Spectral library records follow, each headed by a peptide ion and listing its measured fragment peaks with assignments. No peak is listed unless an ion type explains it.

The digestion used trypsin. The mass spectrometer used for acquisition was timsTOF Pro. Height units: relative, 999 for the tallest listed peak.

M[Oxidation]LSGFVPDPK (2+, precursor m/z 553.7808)
244.165:999 <y2>,
261.126:205 <b2>,
341.182:81 <y3-H2O>,
387.166:73 <b4-H2O>,
391.195:75 <SGFV internal>,
405.177:272 <b4>,
405.210:78 <LSGF internal>,
456.244:781 <y4>,
488.249:204 <b5-CH4SO>,
587.319:412 <b6-CH4SO>,
702.383:108 <y6>,
759.399:384 <y7>,
846.434:544 <y8>
ID confidence: 99%

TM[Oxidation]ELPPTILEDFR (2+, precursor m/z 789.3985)
249.088:52 <b2>,
322.184:35 <y2>,
378.131:326 <b3>,
390.171:25 <M[Oxidation]EL internal>,
427.215:18 <b4-CH4SO>,
437.215:17 <y3>,
491.217:113 <b4>,
535.789:15 <y9-NH3^2>,
570.253:20 <b5-H2O>,
679.338:19 <y5>,
893.476:29 <y7>,
990.524:106 <y8>,
1069.558:56 <y9-H2O>,
1087.575:999 <y9>,
1200.664:98 <y10>,
1329.703:38 <y11>
ID confidence: 99%

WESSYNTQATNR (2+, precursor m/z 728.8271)
288.132:71 <a2>,
316.127:181 <b2>,
390.207:108 <y3>,
403.159:122 <b3>,
461.244:211 <y4>,
472.181:87 <b4-H2O>,
589.302:287 <y5>,
690.352:431 <y6>,
719.814:222 <parent-H2O^2>,
767.295:38 <b6>,
786.383:65 <y7-H2O>,
787.364:134 <y7-NH3>,
804.393:584 <y7>,
967.455:296 <y8>,
978.398:56 <b8-H2O>,
1036.476:58 <y9-H2O>,
1054.489:381 <y9>,
1123.499:145 <y10-H2O>,
1141.521:999 <y10>,
1252.552:97 <y11-H2O>,
1270.564:272 <y11>,
1456.643:312 <parent>
ID confidence: 99%

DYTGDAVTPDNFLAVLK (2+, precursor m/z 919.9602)
251.102:76 <a2>,
260.196:63 <y2>,
274.101:53 <TGD internal>,
279.093:36 <b2>,
345.141:96 <TGDA internal>,
380.144:36 <b3>,
419.154:98 <b4-H2O>,
430.304:97 <y4>,
534.182:111 <b5-H2O>,
543.381:62 <y5>,
552.193:129 <b5>,
595.235:107 <a6>,
605.218:161 <b6-H2O>,
623.229:590 <b6>,
658.315:55 <PDNFLA internal>,
690.452:33 <y6>,
694.304:112 <a7>,
704.285:199 <b7-H2O>,
722.298:436 <b7>,
804.492:73 <y7>,
805.333:140 <b8-H2O>,
823.344:275 <b8>,
1016.573:999 <y9>,
1117.622:902 <y10>,
1216.692:274 <y11>,
1287.729:113 <y12>,
1560.830:75 <y15>
ID confidence: 99%

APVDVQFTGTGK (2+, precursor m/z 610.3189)
305.180:59 <y3>,
343.158:100 <DVQ internal>,
362.201:117 <y4>,
383.189:186 <b4>,
411.223:99 <PVDV internal>,
463.252:157 <y5>,
482.258:118 <b5>,
720.357:260 <y7-H2O>,
738.376:271 <y7>,
757.378:81 <b7>,
820.420:93 <y8-NH3>,
837.444:343 <y8>,
934.475:95 <y9-H2O>,
935.446:141 <y9-NH3>,
952.472:999 <y9>,
1051.540:592 <y10>,
1148.593:501 <y11>
ID confidence: 99%